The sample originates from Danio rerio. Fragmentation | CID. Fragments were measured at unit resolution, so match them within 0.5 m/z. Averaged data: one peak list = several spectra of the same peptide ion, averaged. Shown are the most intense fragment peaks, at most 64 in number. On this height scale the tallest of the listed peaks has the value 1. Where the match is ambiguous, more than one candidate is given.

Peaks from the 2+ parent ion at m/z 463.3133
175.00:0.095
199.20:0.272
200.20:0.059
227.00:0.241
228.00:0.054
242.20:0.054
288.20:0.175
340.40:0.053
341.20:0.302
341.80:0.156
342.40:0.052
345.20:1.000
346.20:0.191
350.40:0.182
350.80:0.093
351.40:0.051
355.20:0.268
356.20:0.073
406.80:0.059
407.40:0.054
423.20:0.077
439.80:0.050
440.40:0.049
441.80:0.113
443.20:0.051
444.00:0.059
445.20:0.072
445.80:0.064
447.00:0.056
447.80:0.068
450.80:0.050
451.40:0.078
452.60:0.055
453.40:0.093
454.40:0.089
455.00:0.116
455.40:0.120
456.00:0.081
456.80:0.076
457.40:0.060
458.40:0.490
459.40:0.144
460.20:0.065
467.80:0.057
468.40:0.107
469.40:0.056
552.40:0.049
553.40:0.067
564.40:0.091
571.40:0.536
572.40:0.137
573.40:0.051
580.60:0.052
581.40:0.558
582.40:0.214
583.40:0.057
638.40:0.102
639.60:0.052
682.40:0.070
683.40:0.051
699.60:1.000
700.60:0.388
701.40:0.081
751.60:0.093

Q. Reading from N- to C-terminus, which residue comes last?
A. R (arginine).

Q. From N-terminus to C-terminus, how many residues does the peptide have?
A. 8 residues.

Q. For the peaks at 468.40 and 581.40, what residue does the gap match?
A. The gap equals 113.00 and corresponds to leucine or isoleucine (L/I), which has a residue mass of 113.08.

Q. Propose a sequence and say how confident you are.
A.
1) ILQLLGLR: confident, 99%

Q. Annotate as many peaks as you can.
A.
y6	699.60
y3	345.20
b5	581.40
y5	571.40
y4	458.40
y6 isotope	700.60
a2	199.20
b3	355.20
b2	227.00
b5 isotope	582.40
y6++	350.40
y2	288.20
y4 isotope	459.40
y5 isotope	572.40
b4	468.40
b6	638.40
y1	175.00
b7	751.60
b5-NH3	564.40
b4-NH3	451.40
b3 isotope	356.20
y6-NH3	682.40
b6 isotope	639.60

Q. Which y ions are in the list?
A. y1, y2, y3, y4, y5 and y6.

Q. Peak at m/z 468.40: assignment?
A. Assignment for m/z 468.40: b4, i.e. the first 4 residues (ILQL), charge 1+.